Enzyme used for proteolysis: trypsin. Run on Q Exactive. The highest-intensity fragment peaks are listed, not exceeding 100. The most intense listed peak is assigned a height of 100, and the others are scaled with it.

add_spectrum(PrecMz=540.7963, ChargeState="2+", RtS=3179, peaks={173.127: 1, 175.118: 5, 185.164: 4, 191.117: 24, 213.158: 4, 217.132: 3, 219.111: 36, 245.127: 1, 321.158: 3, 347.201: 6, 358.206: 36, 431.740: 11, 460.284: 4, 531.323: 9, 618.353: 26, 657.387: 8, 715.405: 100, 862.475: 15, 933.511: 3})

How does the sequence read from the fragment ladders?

Given a precursor m/z of 540.7963 and a charge of 2+, the neutral mass equals 1079.578 Da.

We read the y series from the C-terminus, starting from water plus a proton (19.018):
y1 175.118: +156.100 = R
y3 347.201: +172.083 = a gap, perhaps A + T
y4 460.284: +113.083 = L/I
y5 531.323: +71.039 = A
y6 618.353: +87.030 = S
y7 715.405: +97.052 = P
y8 862.475: +147.070 = F
y9 933.511: +71.036 = A
From the last y ion up to MH+: 147.07 = F

So far the sequence reads FAFPSAL<gap 172.083>R, with masses in place of the unread parts. Leu and Ile weigh the same, so both are written L.

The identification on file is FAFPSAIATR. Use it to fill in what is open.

The gap of 172.083 is AT, calculated 172.085.
Calculated mass 1079.576 Da; observed 1079.578 Da.

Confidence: 0.99
Fragment ions:
175.118,y1
191.117,a2
217.132,internal FP-CO
219.111,b2
245.127,internal FP
347.201,y3
358.206,y7++
431.740,y8++
460.284,y4
531.323,y5
618.353,y6
715.405,y7
862.475,y8
933.511,y9